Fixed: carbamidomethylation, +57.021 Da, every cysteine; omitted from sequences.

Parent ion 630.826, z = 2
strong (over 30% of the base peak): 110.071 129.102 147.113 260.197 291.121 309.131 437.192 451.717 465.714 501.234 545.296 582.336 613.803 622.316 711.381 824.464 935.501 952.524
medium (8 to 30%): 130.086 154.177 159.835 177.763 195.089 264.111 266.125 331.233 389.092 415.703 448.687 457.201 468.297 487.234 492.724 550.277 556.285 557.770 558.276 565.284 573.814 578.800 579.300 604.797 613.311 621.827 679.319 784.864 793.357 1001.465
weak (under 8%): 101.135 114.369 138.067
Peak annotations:
147.113  y1
260.197  y2
331.233  y3
468.297  y4
582.336  y5
711.381  y6
824.464  y7
952.524  y8
545.296  y9++
573.814  y10++
309.131  b3
437.192  b4
550.277  b5
679.319  b6
793.357  b7
465.714  b8++
1001.465  b9
501.234  b9++
557.770  b10++
129.102  y1-H2O
130.086  y1-NH3
935.501  y8-NH3
291.121  b3-H2O
457.201  b8-NH3++
492.724  b9-NH3++
621.827  parent-H2O++
622.316  parent-NH3++
195.089  int. GH
266.125  int. HQ
110.071  immonium H
558.276  b10++ 13C
Likeliest peptide: NGHQLENHALK [99%]
Modified residues: none
Calculated mass: 1259.6371 Da
Backbone bonds with an ion: 10 of 10
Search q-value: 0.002
Organism: Homo sapiens
Termini: one end was not made by the enzyme

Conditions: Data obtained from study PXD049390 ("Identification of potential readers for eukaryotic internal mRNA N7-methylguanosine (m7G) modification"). Species sampled: Homo sapiens. Peptides were generated by digestion with trypsin. Source instrument: Orbitrap Fusion Lumos.